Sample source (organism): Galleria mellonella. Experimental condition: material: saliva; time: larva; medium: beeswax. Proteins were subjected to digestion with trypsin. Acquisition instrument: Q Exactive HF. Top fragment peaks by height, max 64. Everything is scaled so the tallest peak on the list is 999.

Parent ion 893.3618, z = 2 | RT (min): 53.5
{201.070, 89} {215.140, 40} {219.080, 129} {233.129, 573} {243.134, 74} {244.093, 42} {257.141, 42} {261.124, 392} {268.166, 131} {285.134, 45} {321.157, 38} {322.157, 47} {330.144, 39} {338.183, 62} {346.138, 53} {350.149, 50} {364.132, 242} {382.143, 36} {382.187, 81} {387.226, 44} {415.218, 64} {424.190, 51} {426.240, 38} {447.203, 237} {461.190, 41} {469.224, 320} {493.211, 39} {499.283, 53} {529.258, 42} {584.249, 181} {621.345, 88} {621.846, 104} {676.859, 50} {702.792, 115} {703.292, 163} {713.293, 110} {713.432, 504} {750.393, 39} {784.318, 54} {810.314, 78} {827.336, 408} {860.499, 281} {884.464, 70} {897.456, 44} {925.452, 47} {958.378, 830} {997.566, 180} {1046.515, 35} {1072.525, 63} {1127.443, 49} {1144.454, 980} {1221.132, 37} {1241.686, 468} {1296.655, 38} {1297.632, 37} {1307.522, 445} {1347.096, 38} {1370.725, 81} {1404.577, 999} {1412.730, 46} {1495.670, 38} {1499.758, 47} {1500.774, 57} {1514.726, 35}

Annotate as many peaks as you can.
338.183 y2, 469.224 y3, 584.249 y4, 713.293 y5, 827.336 y6, 958.378 y7, 1144.454 y8, 1307.522 y9, 1404.577 y10, 702.792 y10^2+, 784.318 y11^2+, 219.080 b2, 382.143 b3, 321.157 y2-NH3, 201.070 b2-H2O, 364.132 b3-H2O, 461.190 b4-H2O, 233.129 internal YP-CO, 244.093 internal NE, 261.124 internal YP, 322.157 internal YW-CO, 350.149 internal YW, 424.190 internal YPY, 447.203 internal PYW, 703.292 y10^2+ 13C

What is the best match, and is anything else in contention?
MSYPYWMNEDMYR 0.99

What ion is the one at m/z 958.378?
The peak at m/z 958.378 comes from y7, that is, the last 7 residues (MNEDMYR), charge 1+.

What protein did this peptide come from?
Basic juvenile hormone-suppressible protein 1 (LOC113509921, A0A6J1WF64), residues 250 to 262.